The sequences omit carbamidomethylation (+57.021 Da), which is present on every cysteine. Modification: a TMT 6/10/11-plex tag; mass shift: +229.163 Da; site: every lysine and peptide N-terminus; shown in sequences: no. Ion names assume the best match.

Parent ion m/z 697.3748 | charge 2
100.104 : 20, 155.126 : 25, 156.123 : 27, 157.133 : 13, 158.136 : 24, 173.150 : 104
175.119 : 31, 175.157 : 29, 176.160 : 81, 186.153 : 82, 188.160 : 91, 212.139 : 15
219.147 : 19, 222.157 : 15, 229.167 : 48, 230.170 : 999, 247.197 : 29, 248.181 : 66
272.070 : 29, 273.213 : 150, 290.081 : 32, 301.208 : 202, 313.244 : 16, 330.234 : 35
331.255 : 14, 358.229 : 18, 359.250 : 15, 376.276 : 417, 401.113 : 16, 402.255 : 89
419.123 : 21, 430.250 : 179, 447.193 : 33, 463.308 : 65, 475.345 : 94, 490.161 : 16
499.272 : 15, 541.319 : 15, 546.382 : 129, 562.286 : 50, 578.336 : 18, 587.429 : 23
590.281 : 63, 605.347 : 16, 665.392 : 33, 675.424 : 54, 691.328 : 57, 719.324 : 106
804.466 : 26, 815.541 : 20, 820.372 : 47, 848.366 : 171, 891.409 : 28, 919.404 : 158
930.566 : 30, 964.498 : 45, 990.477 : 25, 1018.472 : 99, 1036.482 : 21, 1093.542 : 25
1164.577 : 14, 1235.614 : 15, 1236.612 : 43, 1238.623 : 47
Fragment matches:
- y1+, 376.276
- y2+, 475.345
- y3+, 546.382
- y4+, 675.424
- y5+, 804.466
- y6+, 964.498
- y7+, 1093.542
- b1+, 301.208
- b2+, 430.250
- b3+, 590.281
- b4+, 719.324
- b5+, 848.366
- b6+, 919.404
- b7+, 1018.472
- y1-NH3+, 359.250
- a1+, 273.213
- a2+, 402.255
- a3+, 562.286
- a4+, 691.328
- a5+, 820.372
- a6+, 891.409
- a7+, 990.477
- internal EC-H2O, 272.070
- internal EC, 290.081
- internal ECE-H2O, 401.113
- internal ECE, 419.123
- internal CEEA, 490.161
- cleaved tag, 230.170
Candidates:
- AECEEAVK	0.99
Mods: only the fixed ones | Monoisotopic mass: 1392.7325 Da | Precursor error: +1.9 ppm | Share of listed intensity explained: 73% | Bond coverage: 7 of 7 | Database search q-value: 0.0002 | Neutral mass: 1392.735 Da | Order not fixed by the main ion series: none

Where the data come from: Sample source (organism): Emiliania huxleyi. Cells sonicated in SDS buffer, FASP/on-filter tryptic digest, TMT labelling, C18 desalting; nanoLC (EASY-nLC 1000, C18, 4 h gradient) on Q Exactive HF. Protein digestion was performed with trypsin. Peptides were fragmented with HCD and the spectra were recorded on Q Exactive HF.